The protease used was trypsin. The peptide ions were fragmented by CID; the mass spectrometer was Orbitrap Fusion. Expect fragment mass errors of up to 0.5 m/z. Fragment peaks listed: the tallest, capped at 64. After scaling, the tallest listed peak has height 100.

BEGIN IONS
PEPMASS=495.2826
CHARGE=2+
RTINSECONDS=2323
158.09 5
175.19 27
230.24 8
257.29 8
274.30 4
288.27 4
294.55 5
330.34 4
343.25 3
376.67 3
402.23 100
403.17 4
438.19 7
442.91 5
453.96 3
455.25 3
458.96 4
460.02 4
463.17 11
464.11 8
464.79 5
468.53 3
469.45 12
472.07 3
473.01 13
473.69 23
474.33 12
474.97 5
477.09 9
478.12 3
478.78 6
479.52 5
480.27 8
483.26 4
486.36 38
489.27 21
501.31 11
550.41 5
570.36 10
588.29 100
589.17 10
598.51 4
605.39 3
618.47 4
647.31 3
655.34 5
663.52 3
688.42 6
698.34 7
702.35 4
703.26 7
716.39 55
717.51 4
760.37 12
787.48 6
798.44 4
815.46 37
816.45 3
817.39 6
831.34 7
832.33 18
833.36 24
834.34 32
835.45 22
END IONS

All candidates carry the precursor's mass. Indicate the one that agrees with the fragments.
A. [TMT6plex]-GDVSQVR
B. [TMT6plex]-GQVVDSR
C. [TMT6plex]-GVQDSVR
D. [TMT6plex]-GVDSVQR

Chosen: A ([TMT6plex]-GDVSQVR).

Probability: 99%
Ions assigned: 158.09 = y1-NH3 | 175.19 = y1 | 274.30 = y2 | 402.23 = y3 or b2 | 483.26 = b3-H2O | 486.36 = parent-H2O(2+) | 489.27 = y4 | 501.31 = b3 | 570.36 = b4-H2O or y5-H2O | 588.29 = y5 or b4 | 688.42 = a5 | 698.34 = b5-H2O | 716.39 = b5 | 717.51 = b5+i | 787.48 = a6 | 798.44 = b6-NH3 | 815.46 = b6 | 816.45 = b6+i